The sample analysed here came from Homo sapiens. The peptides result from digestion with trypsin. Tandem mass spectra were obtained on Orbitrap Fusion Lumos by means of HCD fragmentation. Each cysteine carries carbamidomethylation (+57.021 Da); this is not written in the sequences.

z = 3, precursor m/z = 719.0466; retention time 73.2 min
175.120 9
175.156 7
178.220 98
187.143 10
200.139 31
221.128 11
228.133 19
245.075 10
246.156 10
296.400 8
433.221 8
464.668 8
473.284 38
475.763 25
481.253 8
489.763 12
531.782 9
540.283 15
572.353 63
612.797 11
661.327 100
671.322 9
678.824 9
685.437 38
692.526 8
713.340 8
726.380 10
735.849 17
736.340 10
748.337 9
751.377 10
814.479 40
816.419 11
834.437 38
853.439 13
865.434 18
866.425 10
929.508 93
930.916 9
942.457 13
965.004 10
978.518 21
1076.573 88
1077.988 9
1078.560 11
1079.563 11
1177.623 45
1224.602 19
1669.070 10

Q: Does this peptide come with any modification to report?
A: Yes, list a diglycine remnant of ubiquitin on K3.

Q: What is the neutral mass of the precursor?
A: Applying (m/z − 1.00728) × 3 yields 2154.118 Da.

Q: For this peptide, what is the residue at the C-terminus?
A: Residue: arginine (R).

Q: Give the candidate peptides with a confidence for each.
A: NIK[GG]HSGNITFDEIVNIAR
Match confidence: 99%
Runners-up: none found

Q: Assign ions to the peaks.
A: y1 +R = 175.120, y2 +A = 246.156, y4 +NI = 473.284, y5 +V = 572.353, y6 +I = 685.437, y7 +E = 814.479, y8 +D = 929.508, y9 +F = 1076.573, y10 +T = 1177.623, b2 +NI = 228.133, b6 = 751.377, b7 +N = 865.434, b7^2 = 433.221, b8 +I = 978.518, b8^2 = 489.763, b9 +T = 1079.563, b9^2 = 540.283, b11^2 +FD = 671.322, b12^2 +E = 735.849, y15-18^2 = 834.437, b8-17^2 = 481.253, a2 = 200.139, int. DE = 245.075

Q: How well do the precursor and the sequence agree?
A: The deviation from the calculated m/z of 719.0467 is -0.1 ppm.

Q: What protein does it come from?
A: Large ribosomal subunit protein uL11 (RPL12, P30050), residues 97 to 114.